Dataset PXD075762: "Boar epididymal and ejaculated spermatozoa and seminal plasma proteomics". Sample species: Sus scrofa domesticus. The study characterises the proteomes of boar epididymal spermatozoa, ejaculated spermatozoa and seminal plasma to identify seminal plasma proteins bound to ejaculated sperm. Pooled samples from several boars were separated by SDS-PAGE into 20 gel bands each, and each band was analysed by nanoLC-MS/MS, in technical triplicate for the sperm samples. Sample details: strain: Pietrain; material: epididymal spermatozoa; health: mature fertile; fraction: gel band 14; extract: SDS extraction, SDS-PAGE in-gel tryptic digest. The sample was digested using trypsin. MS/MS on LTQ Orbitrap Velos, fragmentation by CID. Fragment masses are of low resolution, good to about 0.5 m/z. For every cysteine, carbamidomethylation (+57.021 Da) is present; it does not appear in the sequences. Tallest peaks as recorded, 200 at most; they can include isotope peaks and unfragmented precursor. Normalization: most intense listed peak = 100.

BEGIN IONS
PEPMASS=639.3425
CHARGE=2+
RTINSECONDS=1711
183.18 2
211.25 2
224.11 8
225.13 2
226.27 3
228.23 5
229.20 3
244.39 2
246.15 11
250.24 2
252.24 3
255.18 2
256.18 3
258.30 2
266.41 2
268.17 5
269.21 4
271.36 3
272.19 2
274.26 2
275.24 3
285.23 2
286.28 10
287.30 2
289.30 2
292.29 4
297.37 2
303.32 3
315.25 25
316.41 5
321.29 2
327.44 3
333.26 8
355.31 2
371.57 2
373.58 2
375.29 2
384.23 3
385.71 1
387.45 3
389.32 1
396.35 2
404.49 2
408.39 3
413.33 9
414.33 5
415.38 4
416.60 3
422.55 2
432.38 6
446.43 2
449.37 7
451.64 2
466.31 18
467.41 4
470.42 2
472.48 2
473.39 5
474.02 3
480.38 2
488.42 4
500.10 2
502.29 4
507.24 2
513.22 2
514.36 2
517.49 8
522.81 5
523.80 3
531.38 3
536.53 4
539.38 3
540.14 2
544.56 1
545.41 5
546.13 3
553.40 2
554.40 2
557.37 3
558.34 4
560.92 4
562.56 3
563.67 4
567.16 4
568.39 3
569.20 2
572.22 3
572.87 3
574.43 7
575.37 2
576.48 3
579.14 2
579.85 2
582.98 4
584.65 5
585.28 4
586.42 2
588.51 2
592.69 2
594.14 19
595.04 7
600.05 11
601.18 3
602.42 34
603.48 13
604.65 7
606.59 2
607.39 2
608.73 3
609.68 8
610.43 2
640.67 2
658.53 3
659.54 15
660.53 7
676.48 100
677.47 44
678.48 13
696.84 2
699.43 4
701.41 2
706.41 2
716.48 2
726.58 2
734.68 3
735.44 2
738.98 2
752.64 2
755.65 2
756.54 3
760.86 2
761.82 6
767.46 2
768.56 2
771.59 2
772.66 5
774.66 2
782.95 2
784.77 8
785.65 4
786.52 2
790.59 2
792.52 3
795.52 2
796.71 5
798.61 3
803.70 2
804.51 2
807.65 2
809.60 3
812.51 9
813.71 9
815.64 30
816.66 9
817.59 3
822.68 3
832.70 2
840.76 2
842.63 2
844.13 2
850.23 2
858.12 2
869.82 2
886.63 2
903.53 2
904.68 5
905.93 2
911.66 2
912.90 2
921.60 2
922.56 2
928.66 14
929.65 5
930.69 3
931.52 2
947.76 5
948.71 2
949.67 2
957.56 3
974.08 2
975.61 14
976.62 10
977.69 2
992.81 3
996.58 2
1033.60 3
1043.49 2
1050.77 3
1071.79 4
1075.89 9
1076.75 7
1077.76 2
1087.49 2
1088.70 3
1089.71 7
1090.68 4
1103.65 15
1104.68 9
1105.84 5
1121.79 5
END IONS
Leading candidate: ATCLRPLYQR
Certainty: almost certain
Not ruled out: none
Monoisotopic mass: 1276.6710 Da | Explained intensity: 35% | Bonds covered: 6 of 9 | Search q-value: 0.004 | From protein: Serine/threonine-protein phosphatase with EF-hands (PPEF1, A0A8D1HS82) | Location: 456-465 | Protein's organism: Sus scrofa | Observed mass: 1276.670 Da | Order taken from the database: A1-C3, L4-R5
Peak annotations:
  676.48 y5
  677.47 y5 iso1
  602.42 b5
  315.25 b3-H2O
  466.31 y3
  1103.65 b9
  975.61 b8
  928.66 y7-NH3
  603.48 b5 iso1
  286.28 y2-NH3
  976.62 b8 iso1
  812.51 b7
  1104.68 b9 iso1
  333.26 b3
  929.65 y7-NH3 iso1
  467.41 y3 iso1
  699.43 b6
  303.32 y2
  957.56 b8-H2O
  1088.70 y8-NH3